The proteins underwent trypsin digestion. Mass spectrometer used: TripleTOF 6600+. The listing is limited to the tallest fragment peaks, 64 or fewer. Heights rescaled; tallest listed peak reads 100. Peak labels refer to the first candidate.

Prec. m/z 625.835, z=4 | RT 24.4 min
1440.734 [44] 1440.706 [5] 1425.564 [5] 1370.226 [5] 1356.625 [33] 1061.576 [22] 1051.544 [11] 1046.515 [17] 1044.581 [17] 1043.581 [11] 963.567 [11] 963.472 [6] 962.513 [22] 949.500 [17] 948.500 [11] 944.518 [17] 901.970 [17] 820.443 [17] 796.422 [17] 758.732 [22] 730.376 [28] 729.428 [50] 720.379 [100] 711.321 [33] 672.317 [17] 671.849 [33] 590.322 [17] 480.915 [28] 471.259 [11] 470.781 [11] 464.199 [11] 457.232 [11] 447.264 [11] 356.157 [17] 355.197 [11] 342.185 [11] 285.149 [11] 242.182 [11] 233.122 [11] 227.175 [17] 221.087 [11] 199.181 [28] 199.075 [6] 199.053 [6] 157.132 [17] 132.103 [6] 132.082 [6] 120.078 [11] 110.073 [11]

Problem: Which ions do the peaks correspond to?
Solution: 729.428 is y(7), 1051.544 is y(10), 590.322 is y(11)(2+), 671.849 is y(12)(2+), 720.379 is y(13)(2+), 820.443 is y(15)(2+), 901.970 is y(16)(2+), 758.732 is y(20)(3+), 796.422 is y(21)(3+), 227.175 is b(2), 457.232 is b(4), 962.513 is b(8), 1061.576 is b(9), 944.518 is b(8)-H2O, 1043.581 is b(9)-H2O, 1044.581 is b(9)-NH3, 199.181 is a(2), 711.321 is PYQNAH internal, 110.073 is H immonium

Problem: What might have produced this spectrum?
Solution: ILDDLKYTVPYQNAHPGSSLLR
Estimated probability: 99%
Competing matches: -

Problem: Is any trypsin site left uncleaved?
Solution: Total missed: 1 (after K6).

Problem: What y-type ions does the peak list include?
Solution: y7, y10, y11, y12, y13, y15, y16, y20 and y21.

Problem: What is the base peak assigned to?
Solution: The ion y(13)(2+) accounts for m/z 720.379: the last 13 residues (PYQNAHPGSSLLR), charge 2+.